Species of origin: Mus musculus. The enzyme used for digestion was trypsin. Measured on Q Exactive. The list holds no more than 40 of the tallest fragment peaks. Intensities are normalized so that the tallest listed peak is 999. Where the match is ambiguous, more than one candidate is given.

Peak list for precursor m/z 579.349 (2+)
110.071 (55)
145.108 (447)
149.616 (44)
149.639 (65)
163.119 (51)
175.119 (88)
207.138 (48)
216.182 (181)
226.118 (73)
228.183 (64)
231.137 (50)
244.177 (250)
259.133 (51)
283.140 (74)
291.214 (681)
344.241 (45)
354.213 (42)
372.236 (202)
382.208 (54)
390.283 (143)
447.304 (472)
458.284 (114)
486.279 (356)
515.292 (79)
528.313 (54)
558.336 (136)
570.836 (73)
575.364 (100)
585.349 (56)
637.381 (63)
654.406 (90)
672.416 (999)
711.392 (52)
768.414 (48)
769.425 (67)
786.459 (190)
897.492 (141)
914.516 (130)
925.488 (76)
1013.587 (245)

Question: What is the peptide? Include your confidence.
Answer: [iTRAQ4plex]-VQNPQGVK[iTRAQ4plex]
Confidence: secure
Also possible: nothing close

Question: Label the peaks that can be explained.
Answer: 291.214 y1, 390.283 y2, 447.304 y3, 575.364 y4, 672.416 y5, 786.459 y6, 914.516 y7, 244.177 b1, 372.236 b2, 486.279 b3, 711.392 b5, 768.414 b6, 558.336 y4-NH3, 769.425 y6-NH3, 897.492 y7-NH3, 216.182 a1, 344.241 a2, 458.284 a3, 570.836 p-NH3++, 226.118 int(PQ), 283.140 int(PQG), 382.208 int(PQGV), 145.108 intact tag